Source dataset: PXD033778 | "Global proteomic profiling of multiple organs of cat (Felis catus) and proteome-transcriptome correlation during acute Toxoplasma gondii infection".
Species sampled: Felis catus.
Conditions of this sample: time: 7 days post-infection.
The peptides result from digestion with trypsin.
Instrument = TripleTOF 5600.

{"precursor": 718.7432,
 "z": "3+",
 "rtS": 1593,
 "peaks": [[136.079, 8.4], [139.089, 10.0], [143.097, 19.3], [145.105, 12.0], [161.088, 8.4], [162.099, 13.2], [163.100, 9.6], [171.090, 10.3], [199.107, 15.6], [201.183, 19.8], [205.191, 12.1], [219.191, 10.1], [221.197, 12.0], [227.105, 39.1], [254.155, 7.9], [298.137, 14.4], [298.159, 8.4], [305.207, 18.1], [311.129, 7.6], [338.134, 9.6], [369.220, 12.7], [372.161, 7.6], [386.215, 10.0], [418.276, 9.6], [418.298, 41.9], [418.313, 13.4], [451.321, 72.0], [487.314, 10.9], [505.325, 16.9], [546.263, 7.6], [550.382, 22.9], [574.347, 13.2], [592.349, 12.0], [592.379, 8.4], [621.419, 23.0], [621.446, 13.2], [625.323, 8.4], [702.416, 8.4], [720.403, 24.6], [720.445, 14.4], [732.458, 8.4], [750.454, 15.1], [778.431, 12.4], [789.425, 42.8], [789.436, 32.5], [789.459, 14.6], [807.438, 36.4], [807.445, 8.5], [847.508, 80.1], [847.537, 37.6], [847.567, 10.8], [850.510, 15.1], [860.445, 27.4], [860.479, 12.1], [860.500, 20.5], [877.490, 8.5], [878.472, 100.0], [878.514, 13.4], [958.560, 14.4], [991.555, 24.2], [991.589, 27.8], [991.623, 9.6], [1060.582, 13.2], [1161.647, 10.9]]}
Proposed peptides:
* (itraq8)-LSSQSAISTQPEAVK(itraq8) (confidence 99%)
Elemental formula: C79[13C]14H160N24[15N]2O31 | Error: -3.5 ppm | Backbone bonds with an ion: 12 of 14 | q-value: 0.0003 | Protein match: Microtubule actin crosslinking factor 1 (MACF1, A0ABI8AGN4) | Taxon: Felis catus | Neutral mass: 2153.208 Da | Residues whose order the peaks leave open: S8-Q10
Assigned peaks: 878.472 (b6), 847.508 (y5), 451.321 (y1), 418.298 (b1), 789.436 (b5-H2O), 991.589 (b7), 860.445 (y14-NH3++), 720.403 (b4), 621.419 (y3), 550.382 (y2), 505.325 (b2), 750.454 (y4), 298.137 (PEA internal), 958.560 (y6-NH3), 574.347 (b3-H2O), 1060.582 (b8-H2O), 860.479 (b6-H2O), 592.349 (b3), 487.314 (b2-H2O), 1161.647 (b9-H2O), 807.445 (b5), 702.416 (b4-H2O), 732.458 (y4-H2O)